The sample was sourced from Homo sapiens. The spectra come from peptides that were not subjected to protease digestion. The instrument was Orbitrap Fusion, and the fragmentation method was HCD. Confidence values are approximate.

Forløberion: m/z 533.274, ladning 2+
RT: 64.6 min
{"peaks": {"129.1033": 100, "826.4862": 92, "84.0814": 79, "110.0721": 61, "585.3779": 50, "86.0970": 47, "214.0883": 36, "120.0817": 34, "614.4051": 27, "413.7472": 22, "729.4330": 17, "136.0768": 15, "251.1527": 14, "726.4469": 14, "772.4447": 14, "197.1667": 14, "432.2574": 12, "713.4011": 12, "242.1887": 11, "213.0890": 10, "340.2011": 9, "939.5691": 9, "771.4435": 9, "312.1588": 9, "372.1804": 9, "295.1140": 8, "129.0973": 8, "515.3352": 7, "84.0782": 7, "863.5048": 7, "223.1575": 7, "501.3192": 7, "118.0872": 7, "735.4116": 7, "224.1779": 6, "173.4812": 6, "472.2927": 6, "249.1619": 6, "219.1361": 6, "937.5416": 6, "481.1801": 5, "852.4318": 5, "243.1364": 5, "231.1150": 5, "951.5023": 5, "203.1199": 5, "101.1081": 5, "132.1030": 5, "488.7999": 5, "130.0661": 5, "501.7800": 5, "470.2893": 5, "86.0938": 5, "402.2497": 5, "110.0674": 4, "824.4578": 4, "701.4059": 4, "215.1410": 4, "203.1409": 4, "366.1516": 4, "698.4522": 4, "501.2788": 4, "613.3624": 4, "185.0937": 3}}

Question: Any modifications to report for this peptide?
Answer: Yes, specifically oxidation on M2.

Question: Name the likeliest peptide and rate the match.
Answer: FM(ox)ADPRLSL
P(correct): 98%

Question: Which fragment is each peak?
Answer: 132.1030: y1; 219.1361: y2; 585.3779: y5; 771.4435: y7; 295.1140: b2; 366.1516: b3; 481.1801: b4; 231.1150: b2-CH4SO; 501.2788: p-CH4SO²⁺; 86.0970: imm(L/I); 120.0817: imm(F); 501.7800: p-CH4SO²⁺ iso1
Another precursor seems to contribute: KLEEILHLA, 2+, precursor 533.32. Ions: 203.1409: y2; 242.1887: b2; 340.2011: y3; 613.3624: b5; 726.4469: b6; 824.4578: y7; 863.5048: b7; 937.5416: y8